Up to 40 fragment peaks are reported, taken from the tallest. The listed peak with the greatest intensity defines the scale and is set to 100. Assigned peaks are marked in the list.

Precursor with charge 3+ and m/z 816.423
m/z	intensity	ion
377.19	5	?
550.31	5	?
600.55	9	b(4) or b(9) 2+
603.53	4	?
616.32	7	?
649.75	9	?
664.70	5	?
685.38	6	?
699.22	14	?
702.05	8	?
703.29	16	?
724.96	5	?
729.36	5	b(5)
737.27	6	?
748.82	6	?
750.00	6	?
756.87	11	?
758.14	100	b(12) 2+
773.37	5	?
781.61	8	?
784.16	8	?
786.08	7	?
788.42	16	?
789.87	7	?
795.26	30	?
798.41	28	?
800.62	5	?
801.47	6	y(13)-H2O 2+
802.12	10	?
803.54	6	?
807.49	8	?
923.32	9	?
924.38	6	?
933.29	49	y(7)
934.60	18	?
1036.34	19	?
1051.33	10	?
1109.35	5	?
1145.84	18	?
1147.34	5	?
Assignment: [TMT6plex]-ALGEEVTRDQADPQC[Carbamidomethyl]LFLR - low
Neutral mass: 2446.247 Da

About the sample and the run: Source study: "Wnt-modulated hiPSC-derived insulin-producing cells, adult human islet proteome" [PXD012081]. Taxon: Homo sapiens. Recorded for this sample: run type: fraction series; material: hiPSC-derived pancreatic endocrine cells and adult pancreatic islets (mixed in TMT pool); extract: basic pH reversed-phase peptide fraction. The peptides result from digestion with trypsin. Setup: Orbitrap Fusion, CID. Expect fragment mass errors of up to 0.5 m/z.